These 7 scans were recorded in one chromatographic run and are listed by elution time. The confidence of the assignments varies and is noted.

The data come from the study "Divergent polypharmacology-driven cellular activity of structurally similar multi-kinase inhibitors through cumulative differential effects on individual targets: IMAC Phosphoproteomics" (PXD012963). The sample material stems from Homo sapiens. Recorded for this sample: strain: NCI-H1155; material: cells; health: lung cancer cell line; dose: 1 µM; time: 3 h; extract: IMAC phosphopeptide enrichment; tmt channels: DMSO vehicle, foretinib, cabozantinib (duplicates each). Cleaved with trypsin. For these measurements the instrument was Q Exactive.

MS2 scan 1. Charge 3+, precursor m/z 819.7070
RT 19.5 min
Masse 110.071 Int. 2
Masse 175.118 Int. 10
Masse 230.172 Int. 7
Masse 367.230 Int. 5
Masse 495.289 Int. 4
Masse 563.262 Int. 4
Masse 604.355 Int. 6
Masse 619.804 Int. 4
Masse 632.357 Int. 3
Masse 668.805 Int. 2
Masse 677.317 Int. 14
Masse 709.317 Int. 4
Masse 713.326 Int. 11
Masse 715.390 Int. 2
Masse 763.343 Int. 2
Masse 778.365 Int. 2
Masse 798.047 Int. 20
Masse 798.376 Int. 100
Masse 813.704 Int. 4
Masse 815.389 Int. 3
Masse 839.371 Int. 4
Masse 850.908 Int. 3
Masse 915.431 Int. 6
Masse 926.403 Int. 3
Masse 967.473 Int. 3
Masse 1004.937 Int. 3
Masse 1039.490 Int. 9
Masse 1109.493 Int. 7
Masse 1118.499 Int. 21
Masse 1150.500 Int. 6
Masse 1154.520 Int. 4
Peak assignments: [(175.118, "y1"), (563.262, "y4"), (763.343, "y6"), (926.403, "y7"), (1039.490, "y8"), (1154.520, "y9"), (713.326, "y11++"), (839.371, "y13++"), (367.230, "b1"), (495.289, "b2"), (709.317, "b9++"), (715.390, "b4-CH4SO"), (967.473, "b6-CH4SO"), (604.355, "a3"), (798.047, "precursor-CH4SO+++"), (813.704, "precursor-NH3+++"), (110.071, "immonium H"), (230.172, "intact tag"), (798.376, "precursor-CH4SO+++ iso1")]
Candidate peptides: {"[TMT6plex]-HQHM[Oxidation]HDRDDLYAEQMER at M+1": 0.99}
Formula: C98[13C]4H155N32[15N]O34S2

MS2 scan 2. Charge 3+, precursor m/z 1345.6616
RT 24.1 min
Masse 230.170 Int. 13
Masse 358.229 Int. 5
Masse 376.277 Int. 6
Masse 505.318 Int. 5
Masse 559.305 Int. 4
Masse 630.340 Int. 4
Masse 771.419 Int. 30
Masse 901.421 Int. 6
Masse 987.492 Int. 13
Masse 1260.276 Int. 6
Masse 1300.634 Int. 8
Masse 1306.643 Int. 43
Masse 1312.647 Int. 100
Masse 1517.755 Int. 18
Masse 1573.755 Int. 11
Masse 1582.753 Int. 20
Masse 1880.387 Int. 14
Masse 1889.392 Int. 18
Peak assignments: [(376.277, "y1"), (505.318, "y2"), (771.419, "y4"), (987.492, "y6"), (358.229, "b1"), (559.305, "b3"), (630.340, "b4"), (901.421, "b7-H3PO4"), (230.170, "intact tag")]
Candidate peptides: {"[TMT6plex]-QSNAS[Phospho]SDVEVEEK[TMT6plex]ETSVSK[TMT6plex]EDTDHEEK[TMT6plex] at M+2": 0.35, "[TMT6plex]-QSNASS[Phospho]DVEVEEK[TMT6plex]ETSVSK[TMT6plex]EDTDHEEK[TMT6plex] at M+2": 0.35, "[TMT6plex]-QSNASSDVEVEEK[TMT6plex]ETS[Phospho]VSK[TMT6plex]EDTDHEEK[TMT6plex] at M+2": 0.05, "[TMT6plex]-QSNASSDVEVEEK[TMT6plex]ETSVS[Phospho]K[TMT6plex]EDTDHEEK[TMT6plex] at M+2": 0.05}
These differ only in where the modification sits.

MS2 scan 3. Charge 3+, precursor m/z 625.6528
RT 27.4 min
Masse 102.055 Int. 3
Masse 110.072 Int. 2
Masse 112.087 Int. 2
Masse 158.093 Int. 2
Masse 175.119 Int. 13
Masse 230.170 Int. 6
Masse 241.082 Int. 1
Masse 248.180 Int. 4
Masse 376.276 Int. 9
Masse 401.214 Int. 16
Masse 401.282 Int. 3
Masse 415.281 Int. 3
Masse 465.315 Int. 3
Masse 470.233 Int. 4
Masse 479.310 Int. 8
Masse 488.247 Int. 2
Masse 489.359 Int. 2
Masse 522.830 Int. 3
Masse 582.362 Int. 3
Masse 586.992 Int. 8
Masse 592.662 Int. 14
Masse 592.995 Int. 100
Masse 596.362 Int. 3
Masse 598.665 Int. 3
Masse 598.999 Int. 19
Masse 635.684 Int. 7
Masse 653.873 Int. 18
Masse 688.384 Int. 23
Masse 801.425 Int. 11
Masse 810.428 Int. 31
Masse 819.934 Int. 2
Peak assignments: [(175.119, "y1"), (401.214, "y3"), (415.281, "b3++"), (479.310, "b4++"), (522.830, "b5++"), (596.362, "b6++"), (653.873, "b7++"), (158.093, "y1-NH3"), (470.233, "y4-H3PO4"), (688.384, "b8-H3PO4++"), (801.425, "b10-H3PO4++"), (592.662, "precursor-H3PO4+++"), (102.055, "immonium E"), (112.087, "immonium R-NH3"), (230.170, "intact tag"), (592.995, "precursor-H3PO4+++ iso1")]
Candidate peptides: {"[TMT6plex]-EK[TMT6plex]LQSFDS[Phospho]PER at M+1": 0.99}
Formula: C73[13C]8H131N18[15N]2O28P

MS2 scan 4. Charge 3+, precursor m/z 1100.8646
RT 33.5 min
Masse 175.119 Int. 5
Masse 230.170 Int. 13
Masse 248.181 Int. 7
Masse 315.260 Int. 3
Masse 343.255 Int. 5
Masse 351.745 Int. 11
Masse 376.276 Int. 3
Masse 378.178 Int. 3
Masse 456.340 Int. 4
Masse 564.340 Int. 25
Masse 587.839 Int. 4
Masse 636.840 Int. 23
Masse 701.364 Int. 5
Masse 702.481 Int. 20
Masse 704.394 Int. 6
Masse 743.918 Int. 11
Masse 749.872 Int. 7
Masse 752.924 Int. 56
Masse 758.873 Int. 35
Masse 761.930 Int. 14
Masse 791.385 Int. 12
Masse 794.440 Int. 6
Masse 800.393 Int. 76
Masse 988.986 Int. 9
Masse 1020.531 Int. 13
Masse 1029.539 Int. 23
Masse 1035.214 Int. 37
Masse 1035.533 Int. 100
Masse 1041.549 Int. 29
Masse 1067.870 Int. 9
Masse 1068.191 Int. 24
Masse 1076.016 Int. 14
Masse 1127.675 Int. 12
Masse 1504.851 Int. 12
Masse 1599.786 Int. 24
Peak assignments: [(175.119, "y1"), (702.481, "y4"), (351.745, "y4++"), (1127.675, "y8"), (564.340, "y8++"), (343.255, "b1"), (456.340, "b2"), (636.840, "b9++"), (701.364, "b10++"), (758.873, "b11++"), (704.394, "y11-H3PO4++"), (1504.851, "y12-H3PO4"), (752.924, "y12-H3PO4++"), (749.872, "b11-H2O++"), (1599.786, "b12-H3PO4"), (800.393, "b12-H3PO4++"), (315.260, "a1"), (1067.870, "precursor-H3PO4+++"), (230.170, "intact tag")]
Candidate peptides: {"[TMT6plex]-LLNSTNREDEDT[Phospho]PPNS[Phospho]PNVDLGK[TMT6plex]R at M+1": 0.90}
Formula: C126[13C]8H223N37[15N]2O53P2

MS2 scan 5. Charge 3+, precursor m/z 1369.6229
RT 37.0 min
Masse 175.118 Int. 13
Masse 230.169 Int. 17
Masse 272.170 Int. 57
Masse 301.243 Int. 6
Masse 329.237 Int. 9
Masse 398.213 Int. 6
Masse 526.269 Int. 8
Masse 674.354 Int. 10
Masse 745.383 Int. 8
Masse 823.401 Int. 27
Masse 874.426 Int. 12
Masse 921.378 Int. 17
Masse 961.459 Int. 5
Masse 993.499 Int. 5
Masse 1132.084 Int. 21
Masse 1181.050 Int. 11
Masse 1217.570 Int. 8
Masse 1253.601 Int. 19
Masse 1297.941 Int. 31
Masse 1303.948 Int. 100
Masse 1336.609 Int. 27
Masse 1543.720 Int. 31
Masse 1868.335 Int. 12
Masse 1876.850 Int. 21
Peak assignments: [(175.118, "y1"), (272.170, "y2"), (921.378, "y8"), (329.237, "b1"), (674.354, "b4"), (745.383, "b5"), (874.426, "b6"), (961.459, "b7"), (1217.570, "b9"), (1253.601, "b18++"), (398.213, "y4-H3PO4"), (526.269, "y5-H3PO4"), (823.401, "y8-H3PO4"), (993.499, "y10-H3PO4"), (1181.050, "b17-NH3++"), (301.243, "a1"), (1336.609, "precursor-H3PO4+++"), (230.169, "intact tag")]
Candidate peptides: {"[TMT6plex]-VSEEAESQQQWDTSK[TMT6plex]GEQVS[Phospho]QN[Deamidated]GLPAEQGS[Phospho]PR at M+1": 0.65, "[TMT6plex]-VSEEAESQQQWDTSK[TMT6plex]GEQVS[Phospho]QNGLPAEQGS[Phospho]PR at M+2": 0.15}
Either deamidation, or the instrument picked a heavier isotope.

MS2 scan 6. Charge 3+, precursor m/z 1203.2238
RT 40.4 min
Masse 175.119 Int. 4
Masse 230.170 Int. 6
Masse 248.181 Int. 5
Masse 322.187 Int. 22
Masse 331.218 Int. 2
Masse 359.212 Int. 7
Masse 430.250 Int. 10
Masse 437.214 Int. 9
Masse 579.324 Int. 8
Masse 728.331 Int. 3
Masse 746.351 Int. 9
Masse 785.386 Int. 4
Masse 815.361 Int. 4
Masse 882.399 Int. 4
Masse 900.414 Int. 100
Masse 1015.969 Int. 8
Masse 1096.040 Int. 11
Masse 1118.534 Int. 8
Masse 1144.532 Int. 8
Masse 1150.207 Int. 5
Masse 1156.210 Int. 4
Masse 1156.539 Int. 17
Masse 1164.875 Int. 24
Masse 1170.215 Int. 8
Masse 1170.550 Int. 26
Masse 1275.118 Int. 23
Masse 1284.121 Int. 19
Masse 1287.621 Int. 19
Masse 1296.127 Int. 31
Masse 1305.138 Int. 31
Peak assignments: [(175.119, "y1"), (322.187, "y2"), (437.214, "y3"), (746.351, "y6"), (359.212, "b1"), (430.250, "b2"), (785.386, "b5"), (900.414, "b6"), (728.331, "y6-H2O"), (815.361, "y7-H3PO4"), (1118.534, "y9-H3PO4"), (1015.969, "y17-H3PO4++"), (1305.138, "y22-H3PO4++"), (882.399, "b6-H2O"), (331.218, "a1"), (579.324, "PRLPD internal"), (230.170, "intact tag")]
Candidate peptides: {"[TMT6plex]-EAPEEDPRLPDNFRPPGEDFRS[Phospho]PPDDFR at M+1": 0.90}
Formula: C152[13C]4H230N42[15N]O54P

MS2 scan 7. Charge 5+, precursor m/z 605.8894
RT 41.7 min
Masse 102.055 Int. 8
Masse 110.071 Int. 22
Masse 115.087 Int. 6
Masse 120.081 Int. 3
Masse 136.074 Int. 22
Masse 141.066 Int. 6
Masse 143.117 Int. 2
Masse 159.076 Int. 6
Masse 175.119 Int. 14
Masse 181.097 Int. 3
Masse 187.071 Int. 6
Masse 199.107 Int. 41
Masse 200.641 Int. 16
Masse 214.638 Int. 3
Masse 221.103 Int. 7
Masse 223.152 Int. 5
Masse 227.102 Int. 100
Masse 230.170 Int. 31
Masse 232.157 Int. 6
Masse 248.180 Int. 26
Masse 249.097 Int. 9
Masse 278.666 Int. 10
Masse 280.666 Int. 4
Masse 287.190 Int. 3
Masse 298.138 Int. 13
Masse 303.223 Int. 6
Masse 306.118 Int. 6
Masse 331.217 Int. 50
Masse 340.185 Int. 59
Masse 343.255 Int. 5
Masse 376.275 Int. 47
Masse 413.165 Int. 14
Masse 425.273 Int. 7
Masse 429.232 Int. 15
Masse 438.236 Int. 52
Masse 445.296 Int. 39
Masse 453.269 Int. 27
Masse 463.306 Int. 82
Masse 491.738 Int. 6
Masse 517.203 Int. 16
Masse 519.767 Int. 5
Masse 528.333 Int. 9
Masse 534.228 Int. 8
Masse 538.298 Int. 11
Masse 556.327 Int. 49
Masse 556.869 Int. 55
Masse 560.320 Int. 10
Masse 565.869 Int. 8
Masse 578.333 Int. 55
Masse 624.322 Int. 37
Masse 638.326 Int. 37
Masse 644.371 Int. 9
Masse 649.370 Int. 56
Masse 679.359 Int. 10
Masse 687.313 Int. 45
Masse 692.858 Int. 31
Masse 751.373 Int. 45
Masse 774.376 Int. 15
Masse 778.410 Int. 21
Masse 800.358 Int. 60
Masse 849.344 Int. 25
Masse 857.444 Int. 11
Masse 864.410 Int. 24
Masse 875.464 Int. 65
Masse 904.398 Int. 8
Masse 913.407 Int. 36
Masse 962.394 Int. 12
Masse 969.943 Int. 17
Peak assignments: [(376.275, "y1"), (463.306, "y2"), (232.157, "y2++"), (578.333, "y3"), (649.370, "y4"), (778.410, "y5"), (875.464, "y6"), (438.236, "y6++"), (331.217, "b1"), (556.327, "b3"), (849.344, "b12++"), (962.394, "b14++"), (445.296, "y2-H2O"), (223.152, "y2-H2O++"), (560.320, "y3-H2O"), (280.666, "y3-H2O++"), (429.232, "y6-H2O++"), (519.767, "b7-H3PO4++"), (687.313, "b10-H3PO4++"), (800.358, "b12-H3PO4++"), (913.407, "b14-H3PO4++"), (969.943, "b15-H3PO4++"), (303.223, "a1"), (528.333, "a3"), (159.076, "AD-CO internal"), (187.071, "AD internal"), (199.107, "PE-CO internal"), (227.102, "PE internal"), (298.138, "PEA internal"), (340.185, "PEL internal"), (413.165, "PEAD internal"), (453.269, "PELL internal"), (679.359, "PEPELL internal"), (102.055, "immonium E"), (230.170, "intact tag")]
Candidate peptides: {"[TMT6plex]-TPQPC[Carbamidomethyl]S[Phospho]RPAS[Phospho]PEPELLPEADSK[TMT6plex] at M+1": 0.99}
Formula: C118[13C]8H206N30[15N]2O47P2S